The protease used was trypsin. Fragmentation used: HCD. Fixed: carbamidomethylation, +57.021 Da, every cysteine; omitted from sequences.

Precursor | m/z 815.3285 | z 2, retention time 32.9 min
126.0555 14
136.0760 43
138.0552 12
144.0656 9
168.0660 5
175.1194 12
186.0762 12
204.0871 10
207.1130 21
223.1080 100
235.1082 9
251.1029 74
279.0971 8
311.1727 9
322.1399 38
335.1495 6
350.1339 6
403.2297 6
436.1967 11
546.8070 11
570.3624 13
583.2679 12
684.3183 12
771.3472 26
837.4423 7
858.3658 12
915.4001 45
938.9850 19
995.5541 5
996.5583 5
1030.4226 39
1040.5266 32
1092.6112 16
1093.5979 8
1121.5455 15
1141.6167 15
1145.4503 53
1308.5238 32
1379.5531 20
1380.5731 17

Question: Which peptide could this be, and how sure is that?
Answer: SYAYDDGSSTFTCR, near certain, 99%

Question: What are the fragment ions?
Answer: y1 (175.1194); y2 (335.1495); y3 (436.1967); y4 (583.2679); y5 (684.3183); y6 (771.3472); y8 (915.4001); y9 (1030.4226); y10 (1145.4503); y11 (1308.5238); y12 (1379.5531); b2 (251.1029); b3 (322.1399); a2 (223.1080); internal YA-CO (207.1130); internal YA (235.1082); internal YD (279.0971); internal AYD (350.1339); Y immonium (136.0760)

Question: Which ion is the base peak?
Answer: At m/z 223.1080: a2, corresponding to the first 2 residues (SY), charge 1+, minus CO.

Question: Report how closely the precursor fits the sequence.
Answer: By calculation the m/z is 815.3279, which means an error of +0.7 ppm.

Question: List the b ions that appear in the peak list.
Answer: b2 and b3.